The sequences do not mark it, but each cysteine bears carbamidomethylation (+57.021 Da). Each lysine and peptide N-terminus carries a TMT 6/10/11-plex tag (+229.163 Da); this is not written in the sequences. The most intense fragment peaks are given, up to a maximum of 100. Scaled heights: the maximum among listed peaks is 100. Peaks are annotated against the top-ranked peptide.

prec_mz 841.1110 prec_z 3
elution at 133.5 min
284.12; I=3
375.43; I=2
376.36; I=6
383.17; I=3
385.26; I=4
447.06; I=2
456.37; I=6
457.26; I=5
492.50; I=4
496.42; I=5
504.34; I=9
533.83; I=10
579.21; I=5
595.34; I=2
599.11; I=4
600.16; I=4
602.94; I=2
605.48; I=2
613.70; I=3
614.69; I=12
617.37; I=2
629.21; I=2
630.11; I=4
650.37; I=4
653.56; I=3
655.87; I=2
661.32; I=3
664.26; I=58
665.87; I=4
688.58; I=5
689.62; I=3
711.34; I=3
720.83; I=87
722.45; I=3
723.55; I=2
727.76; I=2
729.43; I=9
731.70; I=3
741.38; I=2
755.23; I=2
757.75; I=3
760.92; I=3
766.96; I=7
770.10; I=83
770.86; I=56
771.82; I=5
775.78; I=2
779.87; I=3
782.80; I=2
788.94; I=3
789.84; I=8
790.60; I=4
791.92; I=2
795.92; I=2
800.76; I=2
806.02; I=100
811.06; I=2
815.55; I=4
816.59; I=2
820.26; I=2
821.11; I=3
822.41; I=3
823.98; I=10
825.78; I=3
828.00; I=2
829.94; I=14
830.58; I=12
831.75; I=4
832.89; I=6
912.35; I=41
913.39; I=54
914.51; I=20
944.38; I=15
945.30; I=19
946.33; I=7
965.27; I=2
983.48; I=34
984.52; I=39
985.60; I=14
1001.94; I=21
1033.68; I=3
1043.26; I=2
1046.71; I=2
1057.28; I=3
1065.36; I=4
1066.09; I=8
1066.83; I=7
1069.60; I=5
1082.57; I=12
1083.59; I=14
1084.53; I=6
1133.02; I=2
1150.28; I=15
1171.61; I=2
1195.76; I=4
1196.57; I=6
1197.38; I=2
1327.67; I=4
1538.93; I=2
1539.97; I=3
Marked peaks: [(385.26, "y3 +PLR"), (456.37, "y4 +A"), (912.35, "y8"), (983.48, "y9 +A"), (1082.57, "y10 +V"), (629.21, "b4"), (944.38, "b6 +WE"), (664.26, "b10^2+"), (720.83, "b11^2+ +L"), (1538.93, "b12 +V"), (770.10, "b12^2+"), (1001.94, "y18-H2O^2+")]
Proposed peptides:
#1 VATQWEPEGVLVAPDEDAPLR - 0.90
Elemental formula: C110[13C]4H178N27[15N]O36
Calculated monoisotopic mass: 2520.3063 Da
Share of listed intensity explained: 36%
Backbone bonds with an ion: 8 of 20
Protein: Vacuolar protein sorting-associated protein 13 (PAPYR_3397, A0ABQ8UMH0)
Location: 459-479
Organism: Paratrimastix pyriformis
Precursor neutral mass: 2520.311 Da
Order not shown by the fragments: V1-Q4, W5-E6, P7-V10, P14-D17, P19-R21

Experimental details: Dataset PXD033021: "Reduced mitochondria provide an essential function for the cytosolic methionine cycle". Sample origin: Paratrimastix pyriformis. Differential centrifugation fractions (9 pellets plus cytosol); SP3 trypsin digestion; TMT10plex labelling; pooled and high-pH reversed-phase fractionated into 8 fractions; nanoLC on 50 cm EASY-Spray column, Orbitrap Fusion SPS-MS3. Recorded for this sample: material: cells; tmt channels: differential centrifugation subcellular fractions (LOPIT). Proteolysis was carried out with trypsin. For these measurements the instrument was Orbitrap Fusion and fragmentation was done by CID. Fragments were measured at unit resolution, so match them within 0.5 m/z.